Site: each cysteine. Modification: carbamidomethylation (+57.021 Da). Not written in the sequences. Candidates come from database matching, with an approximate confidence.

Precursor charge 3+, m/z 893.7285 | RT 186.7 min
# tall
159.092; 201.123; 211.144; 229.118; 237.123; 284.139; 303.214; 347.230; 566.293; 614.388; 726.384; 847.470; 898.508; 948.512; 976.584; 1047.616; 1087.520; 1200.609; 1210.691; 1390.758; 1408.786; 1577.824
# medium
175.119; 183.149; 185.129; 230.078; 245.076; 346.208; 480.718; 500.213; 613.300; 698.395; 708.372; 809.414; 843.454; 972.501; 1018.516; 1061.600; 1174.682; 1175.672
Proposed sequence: DNADCAEQEFDALLDEDNPGLSIK
Confidence: 0.90
Elemental formula: C111H171N29O46S | Calculated monoisotopic mass: 2678.1654 Da | Mass error: -0.6 ppm | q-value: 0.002 | Protein match: Phosphoribosylformylglycinamidine synthase (purL, Q9HXN2) | Measured neutral mass: 2678.164 Da
Marked peaks:
230.078 → b_2
347.230 → y_3
614.388 → y_6
843.454 → y_8
972.501 → y_9
1087.520 → y_10
1200.609 → y_11

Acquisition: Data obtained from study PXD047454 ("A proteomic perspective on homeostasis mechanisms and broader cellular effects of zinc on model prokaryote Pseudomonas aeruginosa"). Biological source: Pseudomonas aeruginosa PAO1. The sample: material: cells; medium: M9 minimal medium; time: 16 h (mid-log phase). Protease for the digest: trypsin. The peptides were measured on Q Exactive.